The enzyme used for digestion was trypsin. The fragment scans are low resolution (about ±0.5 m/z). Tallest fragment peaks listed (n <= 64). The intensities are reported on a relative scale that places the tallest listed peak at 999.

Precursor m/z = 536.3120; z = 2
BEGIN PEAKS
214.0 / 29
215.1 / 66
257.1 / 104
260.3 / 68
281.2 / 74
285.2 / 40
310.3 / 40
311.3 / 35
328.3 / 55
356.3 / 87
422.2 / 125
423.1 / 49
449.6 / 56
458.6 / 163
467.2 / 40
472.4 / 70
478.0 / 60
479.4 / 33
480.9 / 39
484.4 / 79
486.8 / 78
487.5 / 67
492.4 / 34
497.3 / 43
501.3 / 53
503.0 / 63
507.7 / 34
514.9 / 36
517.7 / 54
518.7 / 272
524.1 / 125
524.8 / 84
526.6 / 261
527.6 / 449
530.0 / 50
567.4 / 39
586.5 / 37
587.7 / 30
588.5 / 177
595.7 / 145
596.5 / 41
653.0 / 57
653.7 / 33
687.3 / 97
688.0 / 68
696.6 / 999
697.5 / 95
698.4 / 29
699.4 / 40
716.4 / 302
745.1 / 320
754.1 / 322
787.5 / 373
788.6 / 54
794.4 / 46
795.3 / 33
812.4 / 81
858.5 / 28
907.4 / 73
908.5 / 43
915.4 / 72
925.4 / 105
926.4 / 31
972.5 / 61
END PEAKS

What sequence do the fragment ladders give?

The precursor, m/z 536.3120 with charge state 2+, has neutral mass 1070.609 Da.

y series, reading in from the C-terminus, initial value water plus a proton (19.018):
y2 260.3: +241.3 = a gap that fits K/Q + L/I (order open)
y4 487.5: +227.2 = a gap that fits A + R, or K/Q + V, or L/I + N (order open)
y5 588.5: +101.0 = T
y6 716.4: +127.9 = K/Q
y7 787.5: +71.1 = A
y8 858.5: +71.0 = A
y? 972.5: +114.0 = a mass that would fit N, or G + G
What is left from the last y ion to MH+: 99.1 = V

The b-ion series, read from the N-terminus, with a start of 1.007 (one proton):
b? 214.0: +213.0 = a gap that fits G + R, or N + V (order open)
b? 285.2: +71.2 = A
b? 484.4: +199.2 = a gap that fits A + K/Q (order open)
b? 812.4: +328.0 = a gap that this step does not resolve
b? 925.4: +113.0 = L/I
(MH+ - H2O) less the final b ion: 128.2 = K/Q

Combined: V(114.0 Da)AA(K/Q)T(227.2 Da)L(K/Q). These steps give only the mass of each gap. Mass does not tell L from I, so L stands for either.

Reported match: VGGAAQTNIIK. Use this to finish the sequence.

Gap 114.0 -> GG (114.043)
Gap 227.2 -> NI (227.127)
Calculated mass 1070.608 Da; observed 1070.609 Da.

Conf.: 0.99
Annotated peaks:
mz,ion
527.6,p-H2O++
787.5,y7
716.4,y6
588.5,y5
458.6,y9++
925.4,b10
257.1,a4
356.3,b5 or y3-NH3
812.4,b9
484.4,b6
907.4,b10-H2O
260.3,y2
487.5,y4
972.5,y10
788.6,y7 iso1
794.4,b9-H2O
285.2,b4
467.2,b6-NH3
567.4,b7-H2O
926.4,b10 iso1
214.0,b3
858.5,y8